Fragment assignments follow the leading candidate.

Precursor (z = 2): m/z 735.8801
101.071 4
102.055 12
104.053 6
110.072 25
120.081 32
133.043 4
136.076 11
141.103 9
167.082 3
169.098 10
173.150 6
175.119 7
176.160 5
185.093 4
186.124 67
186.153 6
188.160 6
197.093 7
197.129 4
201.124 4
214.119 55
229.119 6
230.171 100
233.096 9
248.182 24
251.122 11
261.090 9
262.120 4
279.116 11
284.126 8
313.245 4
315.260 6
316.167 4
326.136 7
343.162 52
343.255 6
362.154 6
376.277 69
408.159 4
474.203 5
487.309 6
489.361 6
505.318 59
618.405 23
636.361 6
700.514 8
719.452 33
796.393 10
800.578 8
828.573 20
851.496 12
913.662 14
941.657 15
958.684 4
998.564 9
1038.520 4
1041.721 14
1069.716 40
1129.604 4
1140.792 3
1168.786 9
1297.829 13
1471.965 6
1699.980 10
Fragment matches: [(376.277, "y1"), (505.318, "y2"), (618.405, "y3"), (719.452, "y4"), (214.119, "b2"), (343.162, "b3"), (474.203, "b4"), (487.309, "y2-H2O"), (197.093, "b2-NH3"), (326.136, "b3-NH3"), (186.124, "a2"), (201.124, "internal VE-CO"), (229.119, "internal VE"), (233.096, "internal MT"), (251.122, "internal MF-CO"), (261.090, "internal EM"), (279.116, "internal MF"), (408.159, "internal EMF"), (102.055, "imm E"), (104.053, "imm M"), (120.081, "imm F"), (230.171, "tag ion")]
Shortlist:
1) NVEMFMTIEK(tmt) | 0.99
Theoretical neutral mass: 1469.7461 Da; Error: -0.3 ppm; Matched intensity: 61%; Bonds covered: 7 of 9; Organism: Homo sapiens; Observed mass: 1469.746 Da

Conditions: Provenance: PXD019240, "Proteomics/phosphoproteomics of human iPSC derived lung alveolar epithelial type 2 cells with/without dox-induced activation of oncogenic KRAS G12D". Source species: Homo sapiens. Recorded for this sample: strain: iPSC line with NKX2-1 GFP and SFTPC tdTomato reporters; material: iPSC-derived alveolar epithelial type 2 cells; genotype: doxycycline-inducible KRAS G12D in AAVS1; extract: whole proteome; tmt mix: doxycycline vs vehicle. Enzymatic digestion was performed using trypsin. Tandem mass spectra were obtained on Q Exactive HF-X. Note that fragments of known charge are reported as if singly charged.